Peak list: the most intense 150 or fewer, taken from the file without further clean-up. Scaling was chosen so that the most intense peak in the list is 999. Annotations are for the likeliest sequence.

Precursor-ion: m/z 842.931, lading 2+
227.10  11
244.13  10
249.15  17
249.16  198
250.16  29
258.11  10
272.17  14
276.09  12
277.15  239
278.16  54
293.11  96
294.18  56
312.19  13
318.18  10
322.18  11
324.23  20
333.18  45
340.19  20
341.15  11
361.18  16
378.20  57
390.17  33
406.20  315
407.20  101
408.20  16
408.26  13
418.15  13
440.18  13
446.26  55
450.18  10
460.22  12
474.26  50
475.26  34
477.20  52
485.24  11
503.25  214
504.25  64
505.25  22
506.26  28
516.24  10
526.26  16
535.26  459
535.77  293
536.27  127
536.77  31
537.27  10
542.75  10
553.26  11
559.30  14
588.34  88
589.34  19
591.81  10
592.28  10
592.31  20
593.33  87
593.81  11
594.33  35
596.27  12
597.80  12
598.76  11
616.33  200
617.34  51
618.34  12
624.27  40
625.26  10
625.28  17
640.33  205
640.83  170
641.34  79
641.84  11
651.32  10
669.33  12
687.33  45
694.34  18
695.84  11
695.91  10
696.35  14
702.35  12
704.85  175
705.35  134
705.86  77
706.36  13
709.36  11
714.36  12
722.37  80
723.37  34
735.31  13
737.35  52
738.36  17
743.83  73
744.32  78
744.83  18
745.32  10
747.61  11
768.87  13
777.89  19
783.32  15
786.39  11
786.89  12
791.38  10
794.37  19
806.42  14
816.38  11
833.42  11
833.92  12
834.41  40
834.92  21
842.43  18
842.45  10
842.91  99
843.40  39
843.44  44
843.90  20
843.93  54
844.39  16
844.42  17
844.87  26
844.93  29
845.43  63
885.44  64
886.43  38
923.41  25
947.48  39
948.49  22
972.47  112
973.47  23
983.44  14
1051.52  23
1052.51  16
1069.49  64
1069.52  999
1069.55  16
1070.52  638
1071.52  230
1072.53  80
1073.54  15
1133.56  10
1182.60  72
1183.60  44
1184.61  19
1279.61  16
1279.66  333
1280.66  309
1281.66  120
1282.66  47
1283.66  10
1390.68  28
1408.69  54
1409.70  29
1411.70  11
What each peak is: 333.18 [y3], 446.26 [y4], 593.33 [y5], 722.37 [y6], 885.44 [y7], 972.47 [y8], 1069.52 [y9], 535.26 [y9++], 1182.60 [y10], 591.81 [y10++], 1279.66 [y11], 640.33 [y11++], 1408.69 [y12], 704.85 [y12++], 786.39 [y13++], 277.15 [b2], 406.20 [b3], 503.25 [b4], 616.33 [b5], 1051.52 [y9-H2O], 526.26 [y9-H2O++], 1390.68 [y12-H2O], 695.84 [y12-H2O++], 485.24 [b4-H2O], 249.16 [a2], 378.20 [a3], 475.26 [a4], 588.34 [a5], 834.41 [prec-NH3++], 227.10 [internal-EP], 293.11 [internal-YE], 318.18 [internal-FLG], 322.18 [internal-EPI-H2O], 340.19 [internal-EPI], 390.17 [internal-YEP], 440.18 [internal-YEF], 624.27 [internal-PSYEF], 687.33 [internal-PIPSYE], 737.35 [internal-PSYEFL], 250.16 [a2 isotope], 278.16 [b2 isotope], 407.20 [b3 isotope], 408.20 [b3 2nd isotope], 504.25 [b4 isotope], 505.25 [b4 2nd isotope], 535.77 [y9++ isotope], 536.27 [y9++ 2nd isotope], 536.77 [y9++ 3rd isotope], 589.34 [a5 isotope], 594.33 [y5 isotope], 617.34 [b5 isotope], 618.34 [b5 2nd isotope], 625.28 [internal-PSYEF isotope], 640.83 [y11++ isotope], 641.34 [y11++ 2nd isotope], 641.84 [y11++ 3rd isotope], 705.35 [y12++ isotope], 705.86 [y12++ 2nd isotope], 706.36 [y12++ 3rd isotope], 723.37 [y6 isotope], 738.36 [internal-PSYEFL isotope], 786.89 [y13++ isotope], 973.47 [y8 isotope], 1052.51 [y9-H2O isotope], 1070.52 [y9 isotope], 1071.52 [y9 2nd isotope], 1072.53 [y9 3rd isotope], 1183.60 [y10 isotope], 1184.61 [y10 2nd isotope], 1280.66 [y11 isotope], 1281.66 [y11 2nd isotope], 1282.66 [y11 3rd isotope], 1409.70 [y12 isotope]
Interpretation: IYEPIPSYEFLGEK (secure)
Molecular formula: C81H117N15O24
Monoisotopic mass: 1683.8396 Da
Explained intensity: 82%
Bonds covered: 11 of 13
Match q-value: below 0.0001
From protein: AAA+ ATPase domain-containing protein (EDS130_LOCUS8074, A0A813XL64)
Protein positions: 3751-3764
Neutral mass: 1683.847 Da
Residues whose order the peaks leave open: G12-K14

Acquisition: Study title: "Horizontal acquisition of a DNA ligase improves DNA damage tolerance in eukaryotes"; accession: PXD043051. Sample from Adineta vaga. Conditions of this sample: material: whole animal soluble protein extract. Proteolysis was carried out with trypsin. MS instrument: timsTOF Pro.